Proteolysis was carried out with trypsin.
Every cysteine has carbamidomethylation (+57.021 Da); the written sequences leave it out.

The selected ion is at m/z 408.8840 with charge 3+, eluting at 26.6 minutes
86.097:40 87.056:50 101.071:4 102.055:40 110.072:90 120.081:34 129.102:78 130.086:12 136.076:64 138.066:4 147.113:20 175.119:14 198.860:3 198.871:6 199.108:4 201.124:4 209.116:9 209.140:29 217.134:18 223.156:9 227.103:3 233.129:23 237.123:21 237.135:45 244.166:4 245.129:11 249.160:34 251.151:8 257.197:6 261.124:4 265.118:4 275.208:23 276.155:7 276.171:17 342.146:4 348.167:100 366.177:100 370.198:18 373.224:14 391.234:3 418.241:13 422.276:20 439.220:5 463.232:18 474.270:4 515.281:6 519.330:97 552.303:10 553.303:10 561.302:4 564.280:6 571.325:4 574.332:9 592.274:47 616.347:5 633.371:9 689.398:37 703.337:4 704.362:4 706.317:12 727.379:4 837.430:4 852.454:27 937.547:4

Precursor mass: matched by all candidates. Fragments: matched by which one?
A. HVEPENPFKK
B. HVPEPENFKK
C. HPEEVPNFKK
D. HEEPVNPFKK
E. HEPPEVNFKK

HVEPENPFKK, choice A. The counts of b and y ions that match are 10 for A, 5 for B, 5 for C, 7 for D and 3 for E.

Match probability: 99%
Marked peaks: 366.177 b3 | 348.167 b3-H2O | 519.330 y4 | 110.072 imm(H) | 129.102 y1-H2O | 87.056 imm(N) | 592.274 b5 | 237.135 b2 | 102.055 imm(E) | 120.081 imm(F) | 209.140 a2 | 275.208 y2 | 147.113 y1 | 422.276 y3 | 463.232 b4 | 217.134 int PF-CO | 276.171 int FK | 373.224 int PFK | 706.317 b6 | 130.086 y1-NH3 | 245.129 int PF | 633.371 y5 | 257.197 y2-H2O | 564.280 a5 | 616.347 y5-NH3 | 199.108 int EP-CO | 227.103 int EP